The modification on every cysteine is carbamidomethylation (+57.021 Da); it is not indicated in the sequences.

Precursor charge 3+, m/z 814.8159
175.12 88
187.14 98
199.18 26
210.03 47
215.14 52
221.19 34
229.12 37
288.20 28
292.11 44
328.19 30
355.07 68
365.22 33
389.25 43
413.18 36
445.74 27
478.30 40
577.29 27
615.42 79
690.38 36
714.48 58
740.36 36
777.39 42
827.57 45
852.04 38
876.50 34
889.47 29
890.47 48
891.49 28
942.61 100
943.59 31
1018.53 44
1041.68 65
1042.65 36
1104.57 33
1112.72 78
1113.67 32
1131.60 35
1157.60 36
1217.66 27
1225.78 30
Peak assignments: 175.12 y1 +R, 288.20 y2 +L, 389.25 y3 +T, 615.42 y5 +IL, 714.48 y6 +V, 827.57 y7 +L, 942.61 y8 +D, 1041.68 y9 +V, 1112.72 y10 +A, 1225.78 y11 +I, 852.04 y16^2, 229.12 b2 +ID, 328.19 b3 +V, 740.36 b6 +PWE, 1104.57 b10, 1217.66 b11 +L, 187.14 int. LT-28, 215.14 int. LT, 365.22 int. PPAV, 413.18 int. PWE, 478.30 int. PPAVL
Possible peptides:
* IDVPWEPPAVLIAVDLVILTLR (0.99)
Modified residues: none | Calculated mass: 2441.4298 Da | Mass error: -1.6 ppm | Share of listed intensity explained: 60% | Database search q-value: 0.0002 | From protein: DNA hydrolase (FRAAL3912, Q0RIW0) | Protein positions: 2-23 | Species: Frankia alni

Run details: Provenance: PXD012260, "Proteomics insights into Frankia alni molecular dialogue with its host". The sample material stems from Frankia alni ACN14a. The sample: strain: ACN14a. Peptides were produced with trypsin as the protease. MS instrument: Q Exactive.